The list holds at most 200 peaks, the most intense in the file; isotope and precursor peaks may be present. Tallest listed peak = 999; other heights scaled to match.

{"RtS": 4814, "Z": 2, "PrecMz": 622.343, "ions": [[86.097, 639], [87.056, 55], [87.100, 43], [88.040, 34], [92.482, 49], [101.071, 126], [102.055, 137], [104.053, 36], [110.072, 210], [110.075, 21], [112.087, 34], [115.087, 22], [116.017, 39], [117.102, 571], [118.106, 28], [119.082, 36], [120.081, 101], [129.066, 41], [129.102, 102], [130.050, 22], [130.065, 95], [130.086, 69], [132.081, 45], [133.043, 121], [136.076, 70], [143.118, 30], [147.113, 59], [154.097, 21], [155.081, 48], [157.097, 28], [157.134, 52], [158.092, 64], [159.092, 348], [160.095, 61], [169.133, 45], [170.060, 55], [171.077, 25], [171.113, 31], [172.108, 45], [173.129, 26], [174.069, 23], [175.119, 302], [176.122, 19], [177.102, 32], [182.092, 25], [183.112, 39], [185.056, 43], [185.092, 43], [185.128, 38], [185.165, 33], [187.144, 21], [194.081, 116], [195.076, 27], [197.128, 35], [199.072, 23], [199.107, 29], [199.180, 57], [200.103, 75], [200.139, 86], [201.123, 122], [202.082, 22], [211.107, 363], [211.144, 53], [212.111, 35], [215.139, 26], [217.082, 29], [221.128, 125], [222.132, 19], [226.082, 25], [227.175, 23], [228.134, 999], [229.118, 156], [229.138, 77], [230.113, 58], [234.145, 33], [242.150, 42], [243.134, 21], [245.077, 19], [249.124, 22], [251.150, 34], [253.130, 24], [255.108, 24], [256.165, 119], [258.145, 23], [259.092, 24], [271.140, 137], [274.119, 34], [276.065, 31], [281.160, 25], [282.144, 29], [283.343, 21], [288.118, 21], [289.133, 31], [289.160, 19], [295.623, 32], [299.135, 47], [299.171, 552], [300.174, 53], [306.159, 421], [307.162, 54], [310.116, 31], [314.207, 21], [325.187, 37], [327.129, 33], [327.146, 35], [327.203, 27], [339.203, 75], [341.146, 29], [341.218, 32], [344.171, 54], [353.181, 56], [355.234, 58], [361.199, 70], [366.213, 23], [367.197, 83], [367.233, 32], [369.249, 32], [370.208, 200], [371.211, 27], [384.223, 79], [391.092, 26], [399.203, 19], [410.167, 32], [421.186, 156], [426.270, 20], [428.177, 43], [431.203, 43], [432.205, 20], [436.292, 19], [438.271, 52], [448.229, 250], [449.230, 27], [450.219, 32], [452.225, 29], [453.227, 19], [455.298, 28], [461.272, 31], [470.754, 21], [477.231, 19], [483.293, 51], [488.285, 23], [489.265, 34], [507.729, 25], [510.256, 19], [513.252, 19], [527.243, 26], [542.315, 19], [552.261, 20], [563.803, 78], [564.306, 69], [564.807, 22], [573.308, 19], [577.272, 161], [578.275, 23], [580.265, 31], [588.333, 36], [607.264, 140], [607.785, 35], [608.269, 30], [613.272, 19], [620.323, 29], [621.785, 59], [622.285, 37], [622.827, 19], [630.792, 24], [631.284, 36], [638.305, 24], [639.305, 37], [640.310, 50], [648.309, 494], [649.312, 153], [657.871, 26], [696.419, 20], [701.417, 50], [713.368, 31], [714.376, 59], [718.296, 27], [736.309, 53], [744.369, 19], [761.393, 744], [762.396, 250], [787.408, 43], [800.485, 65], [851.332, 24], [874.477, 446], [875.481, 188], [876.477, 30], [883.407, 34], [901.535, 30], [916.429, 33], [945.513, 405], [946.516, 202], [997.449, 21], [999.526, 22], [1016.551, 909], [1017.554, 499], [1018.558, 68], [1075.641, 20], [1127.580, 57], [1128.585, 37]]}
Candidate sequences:
1) VQAAIIAESWR	0.99
Modified residues: none
Intensity explained: 62%
Protein: Crystallin, lambda 1 (cryl1, A0A8C4EZ84)
Residues: 198-208
Residues whose order the peaks leave open: V1-Q2
Annotated peaks: imm(L/I) at 86.10, imm(L/I) 13C at 87.10, imm(Q) at 101.07, imm(E) at 102.06, imm(R-NH3) at 112.09, AI-CO internal at 157.13, y1-NH3 at 158.09, imm(W) at 159.09, imm(W) 13C at 160.10, QA-CO internal at 172.11, y1 at 175.12, y1 13C at 176.12, AI internal at 185.13, ES-H2O internal at 199.07, II-CO internal at 199.18, QA internal at 200.10, a2 at 200.14, b2-NH3 at 211.11, b2-NH3 13C at 212.11, ES internal at 217.08, II internal at 227.18, b2 at 228.13, b2 13C at 229.14, AAI internal at 256.17, QAA internal at 271.14, SW internal at 274.12, b3-H2O at 281.16, b3-NH3 at 282.14, AES internal at 288.12, b3 at 299.17, b3 13C at 300.17, y2-NH3 at 344.17, b4-NH3 at 353.18, y2 at 361.20, AAII internal at 369.25, b4 at 370.21, b4 13C at 371.21, QAAI internal at 384.22, y3-NH3 at 431.20, y3-NH3 13C at 432.21, y3 at 448.23, y3 13C at 449.23, a5 at 455.30, b5 at 483.29, y10-H2O++ at 563.80, y10-H2O++ 13C at 564.31, y10-H2O++ 13C2 at 564.81, y4 at 577.27, y4 13C at 578.28, y5-NH3 at 631.28, y5 at 648.31, y5 13C at 649.31, y6-NH3 at 744.37, y6 at 761.39, y6 13C at 762.40, y7 at 874.48, y7 13C at 875.48, y7 13C2 at 876.48, y8 at 945.51, y8 13C at 946.52, y9-NH3 at 999.53, y9 at 1016.55, y9 13C at 1017.55, y9 13C2 at 1018.56, y10-NH3 at 1127.58, y10-NH3 13C at 1128.59

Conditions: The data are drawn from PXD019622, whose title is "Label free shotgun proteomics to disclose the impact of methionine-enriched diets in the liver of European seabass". Material from Dicentrarchus labrax was analysed. Sample conditions: material: liver; time: 85 days of feeding. The proteins underwent trypsin digestion. These spectra were measured on Q Exactive.